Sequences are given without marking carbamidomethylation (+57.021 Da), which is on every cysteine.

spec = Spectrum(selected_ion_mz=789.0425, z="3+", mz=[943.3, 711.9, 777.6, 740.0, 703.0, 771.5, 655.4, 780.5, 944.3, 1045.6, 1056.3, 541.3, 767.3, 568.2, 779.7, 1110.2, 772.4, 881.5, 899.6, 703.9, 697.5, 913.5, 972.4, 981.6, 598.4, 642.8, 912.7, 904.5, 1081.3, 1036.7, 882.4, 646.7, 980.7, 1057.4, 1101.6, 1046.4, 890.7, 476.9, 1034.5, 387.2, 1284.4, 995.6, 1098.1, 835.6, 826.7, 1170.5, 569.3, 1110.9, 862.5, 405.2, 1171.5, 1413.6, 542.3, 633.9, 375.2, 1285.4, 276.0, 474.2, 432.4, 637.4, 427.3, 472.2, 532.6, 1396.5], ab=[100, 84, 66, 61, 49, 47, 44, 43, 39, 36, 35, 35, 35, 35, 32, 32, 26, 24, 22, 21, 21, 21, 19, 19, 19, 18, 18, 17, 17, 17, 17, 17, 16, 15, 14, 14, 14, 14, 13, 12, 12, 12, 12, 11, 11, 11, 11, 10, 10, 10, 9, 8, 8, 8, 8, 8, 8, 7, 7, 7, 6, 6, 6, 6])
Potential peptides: {"VAQKNPGSVAENNLCSQYEEK": 0.99}
PTMs: only the fixed ones; Formula: C98H157N29O37S; Calculated monoisotopic mass: 2364.1016 Da; Precursor error: +1.7 ppm; Share of listed intensity explained: 57%; Protein: Interferon-induced GTP-binding protein Mx1 (MX1, P20591); Protein positions: 28-48; Specificity: one end was not made by the enzyme
Peaks accounted for:
276.0 y2
387.2 y3-H2O
405.2 y3
427.3 b4
472.2 y7²⁺
476.9 b10²⁺
541.3 b5 or b11²⁺
568.2 y4
569.3 y4 iso1
598.4 b12²⁺
633.9 y10-H2O²⁺
642.8 y10²⁺
655.4 b13²⁺
703.0 b14-H2O²⁺
711.9 b14²⁺
835.6 b16²⁺
881.5 b9
882.4 b9 iso1
899.6 b17²⁺
912.7 y16²⁺
943.3 y7
944.3 y7 iso1
972.4 b18-NH3²⁺ or b18-H2O²⁺
980.7 b18²⁺
1045.6 b19²⁺
1056.3 y8
1057.4 y8 iso1
1098.1 y19²⁺
1110.2 b20²⁺
1170.5 y9
1171.5 y9 iso1
1284.4 y10
1285.4 y10 iso1
1396.5 y11-NH3
1413.6 y11

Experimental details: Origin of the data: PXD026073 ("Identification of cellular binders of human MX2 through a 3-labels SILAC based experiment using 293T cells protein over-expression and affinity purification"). The material is from Homo sapiens. The sample: strain: 293T; material: cell lysate; extract: streptavidin affinity purification. The sample was digested using trypsin. Instrument of acquisition: LTQ Orbitrap Velos. Expect fragment mass errors of up to 0.5 m/z.